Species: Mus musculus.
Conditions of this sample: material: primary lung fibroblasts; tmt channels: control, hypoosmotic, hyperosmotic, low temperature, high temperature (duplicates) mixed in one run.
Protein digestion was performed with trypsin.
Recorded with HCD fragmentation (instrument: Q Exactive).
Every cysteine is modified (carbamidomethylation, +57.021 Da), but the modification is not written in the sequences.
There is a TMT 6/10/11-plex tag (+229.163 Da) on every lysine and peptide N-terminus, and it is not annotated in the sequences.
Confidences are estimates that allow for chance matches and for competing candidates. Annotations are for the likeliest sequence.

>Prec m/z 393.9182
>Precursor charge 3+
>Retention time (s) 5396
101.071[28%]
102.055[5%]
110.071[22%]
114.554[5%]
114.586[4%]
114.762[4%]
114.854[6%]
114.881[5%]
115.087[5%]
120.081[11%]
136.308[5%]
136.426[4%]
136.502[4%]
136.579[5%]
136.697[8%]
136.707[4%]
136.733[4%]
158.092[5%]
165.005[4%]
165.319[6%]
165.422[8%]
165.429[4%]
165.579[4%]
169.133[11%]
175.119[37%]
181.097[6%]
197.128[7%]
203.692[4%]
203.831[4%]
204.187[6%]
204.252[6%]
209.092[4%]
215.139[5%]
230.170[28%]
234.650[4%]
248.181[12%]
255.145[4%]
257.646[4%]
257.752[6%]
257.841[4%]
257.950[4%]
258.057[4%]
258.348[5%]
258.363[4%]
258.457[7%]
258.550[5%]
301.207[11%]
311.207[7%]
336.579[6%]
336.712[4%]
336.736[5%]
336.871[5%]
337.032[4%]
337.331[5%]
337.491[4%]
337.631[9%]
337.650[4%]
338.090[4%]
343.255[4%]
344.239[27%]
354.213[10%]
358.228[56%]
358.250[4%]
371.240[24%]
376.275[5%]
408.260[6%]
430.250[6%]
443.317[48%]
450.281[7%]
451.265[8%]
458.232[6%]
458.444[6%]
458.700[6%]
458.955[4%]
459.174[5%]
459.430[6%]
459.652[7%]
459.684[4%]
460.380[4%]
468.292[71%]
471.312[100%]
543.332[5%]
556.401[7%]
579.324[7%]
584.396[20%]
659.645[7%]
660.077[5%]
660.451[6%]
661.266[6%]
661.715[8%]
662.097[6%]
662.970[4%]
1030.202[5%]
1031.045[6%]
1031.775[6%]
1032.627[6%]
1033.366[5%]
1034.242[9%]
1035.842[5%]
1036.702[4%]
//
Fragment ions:
y1 +R	175.119
y3 +PV	371.240
y4 +P	468.292
y4²⁺	234.650
b1 +A	301.207
b2 +G	358.228
b3 +L	471.312
b4 +L	584.396
y1-NH3	158.092
y3-NH3	354.213
y4-H2O	450.281
y4-NH3	451.265
y5-NH3	579.324
a3	443.317
a4	556.401
int. PV-CO	169.133
int. PV	197.128
immonium Q	101.071
tag ion	230.170
Putative peptide: AGLLQPPVR
Assignment confidence: near certain
Not ruled out: none
Modifications: only the fixed ones
Elemental formula: C51[13C]4H95N14[15N]O13
Monoisotopic mass: 1178.7338 Da
Mass error: -0.9 ppm
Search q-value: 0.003
Source protein: Cell division cycle and apoptosis regulator protein 1 (Ccar1, Q8CH18)
Position in protein: 273-281
Order taken from the database: P7-V8